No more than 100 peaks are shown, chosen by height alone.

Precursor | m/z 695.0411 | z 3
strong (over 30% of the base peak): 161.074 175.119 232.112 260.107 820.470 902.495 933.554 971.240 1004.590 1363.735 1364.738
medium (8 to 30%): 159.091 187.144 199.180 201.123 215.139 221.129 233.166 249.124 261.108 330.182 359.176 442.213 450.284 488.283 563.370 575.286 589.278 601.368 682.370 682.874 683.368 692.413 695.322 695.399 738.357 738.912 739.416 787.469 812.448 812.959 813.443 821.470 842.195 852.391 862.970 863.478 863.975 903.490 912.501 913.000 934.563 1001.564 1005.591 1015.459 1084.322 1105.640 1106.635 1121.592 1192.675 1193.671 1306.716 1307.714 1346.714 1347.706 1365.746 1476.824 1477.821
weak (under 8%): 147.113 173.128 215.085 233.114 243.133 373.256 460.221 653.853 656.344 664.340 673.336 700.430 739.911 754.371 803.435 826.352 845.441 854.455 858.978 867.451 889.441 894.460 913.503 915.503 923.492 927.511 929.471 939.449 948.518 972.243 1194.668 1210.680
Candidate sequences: {"[Carbamidomethyl]-MAVTFIGNSTAIQELFKR": "tentative, 60%", "M[Carbamidomethyl]AVTFIGNSTAIQELFKR": "doubtful, 10%"}
Ion assignments (first sequence): a(1) (161.074); int(VT-CO) (173.128); y(1) (175.119); int(VT) (201.123); int(EL-CO) (215.139); int(TF-CO) (221.129); a(2) (232.112); a(2) iso1 (233.114); int(EL) (243.133); int(TF) (249.124); b(2) (260.107); b(2) iso1 (261.108); b(3) (359.176); b(4)-H2O (442.213); y(3) (450.284); b(4) (460.221); y(4) (563.370); b(5)-H2O (589.278); y(11)^2 (653.853); y(12)^2 (682.370); y(12)^2 iso1 (682.874); y(5) (692.413); y(13)^2 (738.912); y(13)^2 iso1 (739.416); y(6)-NH3 (803.435); y(14)^2 (812.448); y(6) (820.470); y(6) iso1 (821.470); y(15)-NH3^2 (854.455); y(15)^2 (862.970); y(15)^2 iso1 (863.478); y(15)^2 iso2 (863.975); y(16)^2 (912.501); y(16)^2 iso1 (913.000); y(16)^2 iso2 (913.503); y(7) (933.554); y(7) iso1 (934.563); y(8) (1004.590); y(8) iso1 (1005.591); y(9) (1105.640); y(9) iso1 (1106.635); y(10) (1192.675); y(10) iso1 (1193.671); y(10) iso2 (1194.668); y(11) (1306.716); y(11) iso1 (1307.714); y(12)-NH3 (1346.714); y(12)-NH3 iso1 (1347.706); y(12) (1363.735); y(12) iso1 (1364.738); y(12) iso2 (1365.746); y(13) (1476.824); y(13) iso1 (1477.821)

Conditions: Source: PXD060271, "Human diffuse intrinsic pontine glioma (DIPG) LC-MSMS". Source organism: Homo sapiens. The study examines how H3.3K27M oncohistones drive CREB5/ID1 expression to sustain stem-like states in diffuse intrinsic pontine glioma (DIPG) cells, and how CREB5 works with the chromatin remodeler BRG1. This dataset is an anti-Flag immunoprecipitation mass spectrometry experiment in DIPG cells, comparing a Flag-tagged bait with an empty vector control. The proteins underwent trypsin digestion. Spectra were recorded on Q Exactive HF using HCD fragmentation.